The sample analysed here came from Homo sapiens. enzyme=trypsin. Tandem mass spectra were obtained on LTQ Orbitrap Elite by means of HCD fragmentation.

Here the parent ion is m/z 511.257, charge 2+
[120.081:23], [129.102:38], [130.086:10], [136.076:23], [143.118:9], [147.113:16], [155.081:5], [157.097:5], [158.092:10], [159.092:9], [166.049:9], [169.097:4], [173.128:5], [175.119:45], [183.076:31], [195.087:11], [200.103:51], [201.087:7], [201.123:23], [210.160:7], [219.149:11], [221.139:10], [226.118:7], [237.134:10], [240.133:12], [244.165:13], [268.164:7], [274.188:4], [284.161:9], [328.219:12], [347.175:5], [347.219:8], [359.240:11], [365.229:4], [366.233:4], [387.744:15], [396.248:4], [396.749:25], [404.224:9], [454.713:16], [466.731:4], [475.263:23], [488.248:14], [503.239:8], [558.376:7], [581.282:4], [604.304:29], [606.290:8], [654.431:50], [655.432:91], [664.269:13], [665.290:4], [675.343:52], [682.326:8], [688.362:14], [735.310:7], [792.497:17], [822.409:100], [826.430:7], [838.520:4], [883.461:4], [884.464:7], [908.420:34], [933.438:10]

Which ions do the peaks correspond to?
175.119 (y1 +R) | 404.224 (y3 +TQ) | 475.263 (y4 +A) | 604.304 (y5 +E) | 675.343 (y6 +A) | 822.409 (y7 +F) | 200.103 (b2 +AQ) | 347.175 (b3 +F) | 158.092 (y1-17) | 933.438 (y8-17) | 466.731 (y8-18^2+) | 183.076 (b2-17) | 120.081 (F immonium)

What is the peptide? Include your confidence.
  AQFAEATQR (almost certain, 99%)

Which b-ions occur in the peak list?
b2 and b3.

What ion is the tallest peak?
The signal at m/z 822.409 corresponds to y7, namely the last 7 residues (FAEATQR), charge 1+.

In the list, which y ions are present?
y1, y3, y4, y5, y6 and y7.